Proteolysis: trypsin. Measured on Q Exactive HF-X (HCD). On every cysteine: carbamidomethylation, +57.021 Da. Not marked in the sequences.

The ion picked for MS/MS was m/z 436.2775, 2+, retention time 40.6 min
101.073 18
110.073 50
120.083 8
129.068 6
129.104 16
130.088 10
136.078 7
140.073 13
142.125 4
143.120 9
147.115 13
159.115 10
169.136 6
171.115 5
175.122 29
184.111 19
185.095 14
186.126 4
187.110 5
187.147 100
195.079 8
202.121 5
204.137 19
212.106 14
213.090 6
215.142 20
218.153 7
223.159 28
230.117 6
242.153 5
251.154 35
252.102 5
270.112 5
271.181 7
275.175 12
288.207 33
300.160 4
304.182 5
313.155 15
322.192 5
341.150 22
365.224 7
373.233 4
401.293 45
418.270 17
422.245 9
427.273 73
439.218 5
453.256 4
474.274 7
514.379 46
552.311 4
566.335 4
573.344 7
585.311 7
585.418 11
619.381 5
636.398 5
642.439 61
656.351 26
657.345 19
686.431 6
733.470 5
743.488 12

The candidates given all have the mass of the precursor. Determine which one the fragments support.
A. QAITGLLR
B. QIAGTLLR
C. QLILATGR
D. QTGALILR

QTGALILR, labeled D. Count of matched b and y ions: 4 for A, 5 for B, 3 for C and 8 for D.

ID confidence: confident
Marked peaks: {"p-H2O++": 427.273, "y6": 642.439, "y4": 514.379, "y3": 401.293, "y2": 288.207, "y1": 175.122, "b4-NH3": 341.150, "a1": 101.073, "b2-H2O": 212.106, "y7": 743.488, "y5": 585.418, "y2-NH3": 271.181, "b2-NH3": 213.090, "b2": 230.117, "b3-NH3": 270.112, "a2": 202.121, "internal-GAL": 242.153, "b6-H2O": 566.335, "b5-H2O": 453.256}